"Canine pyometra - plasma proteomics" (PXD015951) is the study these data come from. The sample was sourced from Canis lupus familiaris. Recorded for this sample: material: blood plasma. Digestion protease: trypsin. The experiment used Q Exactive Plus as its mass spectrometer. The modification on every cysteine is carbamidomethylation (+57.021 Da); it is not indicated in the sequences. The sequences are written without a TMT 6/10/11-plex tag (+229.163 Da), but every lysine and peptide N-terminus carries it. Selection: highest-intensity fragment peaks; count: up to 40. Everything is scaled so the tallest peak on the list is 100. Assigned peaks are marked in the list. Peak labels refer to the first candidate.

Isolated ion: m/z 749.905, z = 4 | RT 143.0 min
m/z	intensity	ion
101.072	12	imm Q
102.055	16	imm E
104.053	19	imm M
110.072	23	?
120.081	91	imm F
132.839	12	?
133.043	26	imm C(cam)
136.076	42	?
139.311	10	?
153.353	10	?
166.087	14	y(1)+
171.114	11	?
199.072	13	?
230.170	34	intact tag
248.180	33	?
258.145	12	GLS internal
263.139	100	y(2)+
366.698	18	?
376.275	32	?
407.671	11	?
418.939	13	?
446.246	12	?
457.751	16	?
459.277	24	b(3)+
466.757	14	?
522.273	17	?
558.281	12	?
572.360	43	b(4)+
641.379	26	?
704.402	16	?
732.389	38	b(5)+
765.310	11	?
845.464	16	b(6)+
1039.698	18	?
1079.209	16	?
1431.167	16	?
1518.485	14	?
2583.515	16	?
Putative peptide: ASALCLSEMTGLGLSPTISLQVFQPF (confidence 0.60)